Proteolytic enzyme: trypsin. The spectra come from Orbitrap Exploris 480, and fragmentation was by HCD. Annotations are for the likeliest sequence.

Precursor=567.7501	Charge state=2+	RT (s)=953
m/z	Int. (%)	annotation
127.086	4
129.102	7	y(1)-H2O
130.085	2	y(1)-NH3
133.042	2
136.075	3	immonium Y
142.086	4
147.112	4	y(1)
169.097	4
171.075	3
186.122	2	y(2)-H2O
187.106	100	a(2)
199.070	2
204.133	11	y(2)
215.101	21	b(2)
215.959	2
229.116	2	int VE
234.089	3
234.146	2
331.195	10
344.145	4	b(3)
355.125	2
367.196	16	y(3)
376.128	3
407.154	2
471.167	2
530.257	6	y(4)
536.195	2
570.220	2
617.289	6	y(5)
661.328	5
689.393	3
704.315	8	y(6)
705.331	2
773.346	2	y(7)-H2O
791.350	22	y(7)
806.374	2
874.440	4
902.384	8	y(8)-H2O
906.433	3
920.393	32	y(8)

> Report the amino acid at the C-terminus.
Lysine (K).

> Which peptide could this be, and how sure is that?
DVESSSYYGK
Match confidence: high, 99%
Other possibilities: none in contention

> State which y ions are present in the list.
y1, y2, y3, y4, y5, y6, y7 and y8.

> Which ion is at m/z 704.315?
m/z 704.315 corresponds to y(6), i.e. the last 6 residues (SSYYGK), charge 1+.

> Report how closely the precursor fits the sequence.
Taking 567.7511 as the calculated m/z, the error equals -1.8 ppm.

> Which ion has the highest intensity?
Peak at m/z 187.106, assigned a(2): the first 2 residues (DV), charge 1+, minus CO.